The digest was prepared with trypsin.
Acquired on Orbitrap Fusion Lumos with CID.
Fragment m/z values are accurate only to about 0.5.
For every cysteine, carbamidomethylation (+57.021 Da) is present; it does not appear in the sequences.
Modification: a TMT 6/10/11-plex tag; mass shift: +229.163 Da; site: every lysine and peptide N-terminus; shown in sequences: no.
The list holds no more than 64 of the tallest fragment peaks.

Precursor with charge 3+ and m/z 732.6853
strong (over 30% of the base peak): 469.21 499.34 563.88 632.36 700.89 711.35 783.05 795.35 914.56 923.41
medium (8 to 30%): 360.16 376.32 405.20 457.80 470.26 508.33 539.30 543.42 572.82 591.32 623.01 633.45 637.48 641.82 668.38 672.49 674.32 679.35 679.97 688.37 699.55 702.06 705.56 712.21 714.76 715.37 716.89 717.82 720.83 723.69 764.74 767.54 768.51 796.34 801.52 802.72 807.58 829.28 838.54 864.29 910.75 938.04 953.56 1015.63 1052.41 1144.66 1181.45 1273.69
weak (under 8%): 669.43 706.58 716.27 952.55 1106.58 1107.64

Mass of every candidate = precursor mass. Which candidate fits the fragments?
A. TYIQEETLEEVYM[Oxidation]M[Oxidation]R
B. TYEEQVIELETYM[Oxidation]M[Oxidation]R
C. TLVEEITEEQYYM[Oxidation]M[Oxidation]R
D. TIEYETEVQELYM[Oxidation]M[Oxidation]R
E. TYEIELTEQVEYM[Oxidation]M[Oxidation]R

C
Matched b and y ions per candidate: 4 for A, 3 for B, 15 for C, 2 for D and 3 for E.

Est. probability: 0.99
Peak assignments: b11²⁺ 783.05; y4 632.36; b6 914.56; y5 795.35; b7-H2O²⁺ 499.34; b8-H2O²⁺ 563.88; y3 469.21; y6 923.41; b5 801.52; b7 1015.63; b7²⁺ 508.33; b9²⁺ 637.48; y7 1052.41; b8 1144.66; y4 13C 633.45; b4 672.49; y9²⁺ 641.82; y5 13C 796.34; b8²⁺ 572.82; b3 543.42; y8 1181.45; y8²⁺ 591.32; b13²⁺ 938.04; b9 1273.69